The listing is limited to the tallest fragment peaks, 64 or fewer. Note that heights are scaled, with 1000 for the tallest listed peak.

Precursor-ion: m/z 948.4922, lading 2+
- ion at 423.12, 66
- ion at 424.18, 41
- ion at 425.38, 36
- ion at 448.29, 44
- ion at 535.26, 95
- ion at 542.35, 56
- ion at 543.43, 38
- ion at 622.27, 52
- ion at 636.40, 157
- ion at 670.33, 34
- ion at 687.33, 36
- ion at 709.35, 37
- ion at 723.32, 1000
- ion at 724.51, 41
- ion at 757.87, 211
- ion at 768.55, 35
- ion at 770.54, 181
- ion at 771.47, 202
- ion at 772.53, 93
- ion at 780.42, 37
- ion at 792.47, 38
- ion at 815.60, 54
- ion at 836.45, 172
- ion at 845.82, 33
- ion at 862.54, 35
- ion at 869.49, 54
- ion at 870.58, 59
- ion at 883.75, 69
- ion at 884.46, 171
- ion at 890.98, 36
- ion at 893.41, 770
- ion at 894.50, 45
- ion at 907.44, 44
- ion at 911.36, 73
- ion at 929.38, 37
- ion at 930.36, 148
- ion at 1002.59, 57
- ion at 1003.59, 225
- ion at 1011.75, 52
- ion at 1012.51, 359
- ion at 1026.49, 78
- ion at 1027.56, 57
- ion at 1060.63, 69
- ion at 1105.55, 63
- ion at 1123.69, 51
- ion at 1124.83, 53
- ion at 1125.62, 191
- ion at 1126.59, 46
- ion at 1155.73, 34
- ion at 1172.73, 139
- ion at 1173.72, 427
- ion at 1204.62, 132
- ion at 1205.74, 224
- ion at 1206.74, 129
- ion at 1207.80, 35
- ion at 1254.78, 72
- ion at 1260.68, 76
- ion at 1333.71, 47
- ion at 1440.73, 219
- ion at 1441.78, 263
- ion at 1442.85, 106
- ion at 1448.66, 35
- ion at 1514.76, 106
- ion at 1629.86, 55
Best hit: LEGEKNVEIISKFM(+15.99)DK
Est. probability: 90%
Modifications: oxidation on M14
Formula: C83H138N20O28S
Calculated mass: 1894.9710 Da
Precursor mass error: -0.6 ppm
Cleavages seen: 4 of 15
Organism: Saccharomyces cerevisiae
Neutral mass: 1894.970 Da
Stretches of unproven order: L1-K5, N6-V7, E8-I9, S11-K16
Identified fragments: y6 at 771.47; y7 at 884.46; y11++ at 670.33; b7 at 770.54; b9 at 1012.51; b10 at 1125.62; y6 isotope at 772.53

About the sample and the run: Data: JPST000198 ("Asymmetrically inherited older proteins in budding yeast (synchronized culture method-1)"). Species sampled: Saccharomyces cerevisiae. Sample conditions: material: daughter cells; treatment: alpha-factor synchronization; time: one cell cycle after G1 release; fraction: fraction 2. Digestion: trypsin. The experiment used LTQ Orbitrap as its mass spectrometer. The fragment scans are low resolution (about ±0.5 m/z).